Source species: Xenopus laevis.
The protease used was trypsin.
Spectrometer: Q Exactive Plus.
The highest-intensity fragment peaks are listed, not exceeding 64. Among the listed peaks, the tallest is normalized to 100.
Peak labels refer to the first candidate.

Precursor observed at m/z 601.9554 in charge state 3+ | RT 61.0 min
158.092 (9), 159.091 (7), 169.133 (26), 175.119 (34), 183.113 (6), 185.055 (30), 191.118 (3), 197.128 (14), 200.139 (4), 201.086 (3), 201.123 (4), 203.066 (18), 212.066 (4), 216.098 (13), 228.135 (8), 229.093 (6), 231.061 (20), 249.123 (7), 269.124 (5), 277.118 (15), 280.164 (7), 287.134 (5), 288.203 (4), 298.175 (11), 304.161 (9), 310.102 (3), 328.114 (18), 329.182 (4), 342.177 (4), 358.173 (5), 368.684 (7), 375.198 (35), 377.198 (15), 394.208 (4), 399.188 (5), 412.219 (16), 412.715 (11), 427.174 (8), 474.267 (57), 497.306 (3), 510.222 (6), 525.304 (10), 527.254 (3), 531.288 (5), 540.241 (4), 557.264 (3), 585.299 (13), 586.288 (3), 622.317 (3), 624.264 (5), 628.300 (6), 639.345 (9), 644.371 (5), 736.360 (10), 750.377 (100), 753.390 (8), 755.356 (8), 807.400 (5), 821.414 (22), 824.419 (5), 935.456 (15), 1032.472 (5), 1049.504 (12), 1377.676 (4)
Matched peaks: 175.119 (y1+ +R) | 304.161 (y2+ +E) | 375.198 (y3+ +A) | 474.267 (y4+ +V) | 750.377 (y6+ +FE) | 821.414 (y7+ +A) | 935.456 (y8+ +N) | 1049.504 (y9+ +N) | 1377.676 (y12+ +TNL) | 231.061 (b2+ +DD) | 328.114 (b3+ +P) | 755.356 (b7+) | 158.092 (y1-NH3+) | 287.134 (y2-NH3+) | 358.173 (y3-NH3+) | 585.299 (y5-H2O+) | 586.288 (y5-NH3+) | 1032.472 (y9-NH3+) | 310.102 (b3-H2O+) | 510.222 (b5-H2O+) | 624.264 (b6-H2O+) | 203.066 (a2+) | 169.133 (internal-PV-CO) | 183.113 (internal-VT-H2O) | 197.128 (internal-PV) | 200.139 (internal-NL-CO) | 201.086 (internal-AE) | 201.123 (internal-VT) | 216.098 (internal-TN) | 228.135 (internal-NL) | 229.093 (internal-NN) | 249.123 (internal-FE-CO) | 277.118 (internal-FE) | 280.164 (internal-PVT-H2O) | 298.175 (internal-PVT) | 329.182 (internal-TNL) | 342.177 (internal-NLN) | 412.219 (internal-PVTN) | 525.304 (internal-PVTNL) | 639.345 (internal-PVTNLN)
Interpretation: DDPVTNLNNAFEVAER (near certain)
PTMs: none | Monoisotopic mass: 1802.8435 Da | Intensity explained: 78% | Bonds covered: 11 of 15 | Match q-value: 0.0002 | Precursor neutral mass: 1802.844 Da